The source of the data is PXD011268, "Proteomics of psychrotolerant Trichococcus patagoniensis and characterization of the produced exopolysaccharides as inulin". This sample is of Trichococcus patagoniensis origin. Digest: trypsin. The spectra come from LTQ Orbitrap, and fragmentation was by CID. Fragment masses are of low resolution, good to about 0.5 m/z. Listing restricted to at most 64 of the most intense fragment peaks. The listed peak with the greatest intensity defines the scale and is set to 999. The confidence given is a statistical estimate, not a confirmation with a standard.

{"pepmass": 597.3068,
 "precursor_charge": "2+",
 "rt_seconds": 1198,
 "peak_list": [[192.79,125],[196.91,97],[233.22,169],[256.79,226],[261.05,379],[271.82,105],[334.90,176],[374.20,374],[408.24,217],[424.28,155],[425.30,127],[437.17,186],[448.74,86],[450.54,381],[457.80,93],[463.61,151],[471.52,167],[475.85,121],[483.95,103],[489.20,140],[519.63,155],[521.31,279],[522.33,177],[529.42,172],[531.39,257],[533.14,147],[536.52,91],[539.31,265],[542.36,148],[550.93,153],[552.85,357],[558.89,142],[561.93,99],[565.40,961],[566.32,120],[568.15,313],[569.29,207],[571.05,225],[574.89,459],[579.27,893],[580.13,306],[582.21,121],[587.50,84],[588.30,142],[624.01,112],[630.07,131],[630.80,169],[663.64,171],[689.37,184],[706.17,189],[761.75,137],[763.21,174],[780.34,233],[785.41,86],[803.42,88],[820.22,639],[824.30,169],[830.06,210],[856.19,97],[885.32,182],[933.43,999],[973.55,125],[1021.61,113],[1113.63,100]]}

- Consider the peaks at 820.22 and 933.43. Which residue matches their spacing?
  It works out to 113.21, which fits leucine or isoleucine (L/I) (residue mass 113.08).

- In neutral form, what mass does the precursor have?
  Applying (m/z − 1.00728) × 2 yields 1192.599 Da.

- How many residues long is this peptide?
  10 residues long.

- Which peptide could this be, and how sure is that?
  M(+15.99)LLNAM(+15.99)NINK, probability 99%

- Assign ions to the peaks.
  y(7) (820.22), y(8) (933.43), y(2) or b(2) (261.05), y(3) or b(3) (374.20), b(6) or y(6) (706.17), precursor-H2O(2+) (588.30)

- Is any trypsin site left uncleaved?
  Count: 0.

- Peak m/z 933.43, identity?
  The identity of the m/z 933.43 peak is y(8): the last 8 residues (LNAMNINK), charge 1+.

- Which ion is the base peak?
  The peak at m/z 933.43 comes from y(8), that is, the last 8 residues (LNAMNINK), charge 1+.